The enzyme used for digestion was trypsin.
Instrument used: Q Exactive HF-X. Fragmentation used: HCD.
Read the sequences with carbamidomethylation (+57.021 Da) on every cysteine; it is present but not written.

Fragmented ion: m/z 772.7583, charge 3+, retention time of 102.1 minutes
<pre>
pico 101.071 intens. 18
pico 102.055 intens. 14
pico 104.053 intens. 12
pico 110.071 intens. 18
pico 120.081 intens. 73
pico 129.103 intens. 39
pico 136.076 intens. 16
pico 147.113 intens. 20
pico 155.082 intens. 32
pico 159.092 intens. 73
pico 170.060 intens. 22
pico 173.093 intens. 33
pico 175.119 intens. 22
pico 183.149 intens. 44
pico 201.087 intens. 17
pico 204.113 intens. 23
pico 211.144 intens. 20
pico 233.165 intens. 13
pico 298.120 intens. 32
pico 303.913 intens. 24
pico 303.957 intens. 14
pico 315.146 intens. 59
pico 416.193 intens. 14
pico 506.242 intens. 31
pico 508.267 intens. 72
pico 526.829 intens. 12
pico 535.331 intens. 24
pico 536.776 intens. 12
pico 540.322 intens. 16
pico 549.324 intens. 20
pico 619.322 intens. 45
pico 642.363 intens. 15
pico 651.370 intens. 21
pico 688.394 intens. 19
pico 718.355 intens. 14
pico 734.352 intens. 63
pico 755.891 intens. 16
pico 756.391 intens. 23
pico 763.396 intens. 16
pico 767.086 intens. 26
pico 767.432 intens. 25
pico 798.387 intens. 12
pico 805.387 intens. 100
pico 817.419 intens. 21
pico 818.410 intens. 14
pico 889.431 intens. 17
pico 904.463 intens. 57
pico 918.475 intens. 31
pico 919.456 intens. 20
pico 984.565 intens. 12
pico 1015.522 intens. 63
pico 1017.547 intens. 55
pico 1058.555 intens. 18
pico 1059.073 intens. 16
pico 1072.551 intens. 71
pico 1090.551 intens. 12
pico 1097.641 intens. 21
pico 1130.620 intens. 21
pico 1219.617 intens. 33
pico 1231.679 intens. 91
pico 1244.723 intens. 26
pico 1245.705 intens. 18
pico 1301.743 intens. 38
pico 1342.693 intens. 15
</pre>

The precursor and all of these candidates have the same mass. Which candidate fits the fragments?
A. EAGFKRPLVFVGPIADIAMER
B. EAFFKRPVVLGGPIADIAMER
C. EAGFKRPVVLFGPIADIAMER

C

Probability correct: 99%
Assigned peaks:
805.387: y7
120.081: imm(F)
508.267: y9++
1072.551: y10
1015.522: y9
734.352: y6
619.322: y5
183.149: internal PI-CO
1301.743: b12
173.093: a2
1219.617: y11
155.082: internal GP
918.475: y8
506.242: y4
767.086: p-NH3+++
1244.723: b11
175.119: y1
1097.641: b10
651.370: b12++
211.144: internal PI
549.324: b10++
201.087: b2
540.322: b10-H2O++
642.363: b12-H2O++
102.055: a1
104.053: imm(M)
536.776: y10++
984.565: b9
Probably co-isolated: WQTLLSVDDLVEK (2+, m/z 773.41): y1 147.113, b2 315.146, b3 416.193, y8 904.463, y9 1017.547, y11 1231.679